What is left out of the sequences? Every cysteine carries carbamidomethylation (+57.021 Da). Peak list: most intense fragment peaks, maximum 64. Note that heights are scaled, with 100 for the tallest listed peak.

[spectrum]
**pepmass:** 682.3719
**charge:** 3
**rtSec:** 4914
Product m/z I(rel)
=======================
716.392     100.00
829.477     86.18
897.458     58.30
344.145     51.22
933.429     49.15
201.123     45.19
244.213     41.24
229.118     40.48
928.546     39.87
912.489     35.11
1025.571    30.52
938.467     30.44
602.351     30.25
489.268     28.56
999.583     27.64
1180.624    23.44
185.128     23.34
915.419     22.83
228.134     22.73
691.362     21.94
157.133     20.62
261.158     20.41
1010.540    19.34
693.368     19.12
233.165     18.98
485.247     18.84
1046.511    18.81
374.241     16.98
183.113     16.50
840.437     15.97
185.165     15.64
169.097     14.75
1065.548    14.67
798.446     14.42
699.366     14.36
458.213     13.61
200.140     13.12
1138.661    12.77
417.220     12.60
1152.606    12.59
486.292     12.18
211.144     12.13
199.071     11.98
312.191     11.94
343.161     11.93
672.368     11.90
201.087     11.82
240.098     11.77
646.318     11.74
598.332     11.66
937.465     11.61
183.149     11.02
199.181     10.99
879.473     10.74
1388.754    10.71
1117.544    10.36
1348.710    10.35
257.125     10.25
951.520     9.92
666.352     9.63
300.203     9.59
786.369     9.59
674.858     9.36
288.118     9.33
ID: LFEQQASELAVINLDNLK
Probability correct: 0.99
Other candidates: none
Elemental formula: C91H149N23O30
Precursor mass error: +4.8 ppm
Bonds covered: 10 of 17
Protein's organism: Entamoeba histolytica
Observed mass: 2044.094 Da
Order taken from the database: L1-F2, E3-Q5, A6-E8, N16-K18
Annotated peaks:
y3 374.241
y4 489.268
y5 602.351
y6 716.392
y7 829.477
y8 928.546
y9 999.583
b2 261.158
b5 646.318
b8 933.429
b9 1046.511
b10 1117.544
y6-NH3 699.366
b7-H2O 786.369
b8-H2O 915.419
a2 233.165
internal ASE 288.118
internal NLD 343.161

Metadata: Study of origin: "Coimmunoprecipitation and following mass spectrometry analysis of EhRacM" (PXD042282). Biological source: Entamoeba histolytica HM-1:IMSS. The sample: strain: HM-1:IMSS; material: trophozoites; genotype: HA-EhRacM overexpression; treatment: DSP crosslinking; medium: BIS medium; extract: anti-HA co-immunoprecipitation eluate. The sample was digested using trypsin. The mass spectrometer used for acquisition was Orbitrap Fusion Lumos.